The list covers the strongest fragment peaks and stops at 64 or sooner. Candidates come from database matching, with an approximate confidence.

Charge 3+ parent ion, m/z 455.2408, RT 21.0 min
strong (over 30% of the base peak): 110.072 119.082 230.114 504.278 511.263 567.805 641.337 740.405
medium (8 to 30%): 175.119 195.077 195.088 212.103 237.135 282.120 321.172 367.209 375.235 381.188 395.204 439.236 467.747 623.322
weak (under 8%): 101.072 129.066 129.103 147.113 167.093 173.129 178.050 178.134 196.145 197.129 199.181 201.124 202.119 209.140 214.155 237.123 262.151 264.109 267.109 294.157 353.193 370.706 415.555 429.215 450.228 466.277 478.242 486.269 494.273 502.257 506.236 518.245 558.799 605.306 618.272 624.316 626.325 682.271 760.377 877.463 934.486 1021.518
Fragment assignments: y1 at 175.119; y2 at 262.151; y3 at 375.235; y4 at 504.278; y5 at 641.337; y5²⁺ at 321.172; y6 at 740.405; y6²⁺ at 370.706; y7 at 877.463; y7²⁺ at 439.236; y8 at 934.486; y8²⁺ at 467.747; y9 at 1021.518; y9²⁺ at 511.263; y10²⁺ at 567.805; b2 at 230.114; b6 at 624.316; y4-H2O at 486.269; y5-H2O at 623.322; y9-H2O²⁺ at 502.257; y10-H2O²⁺ at 558.799; b2-H2O at 212.103; a2 at 202.119; int GH-CO at 167.093; int IS-CO at 173.129; int GH at 195.088; int IS at 201.124; int HV-CO at 209.140; int HV at 237.135; int SGH-H2O at 264.109; int HE at 267.109; int SGH at 282.120; int GHV at 294.157; int SGHV at 381.188; int ISGH at 395.204; imm. Q at 101.072; imm. H at 110.072
Best candidate: TQISGHVHELSR, probability 0.99
Modified residues: none
Formula: C57H94N20O19
Theoretical neutral mass: 1362.7004 Da
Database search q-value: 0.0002
Organism: Sparus aurata
Neutral mass: 1362.701 Da
Order taken from the database: T1-Q2

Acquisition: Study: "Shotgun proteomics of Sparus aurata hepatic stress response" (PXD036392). Sample from Sparus aurata. For digestion, trypsin was used. Acquisition instrument: Q Exactive.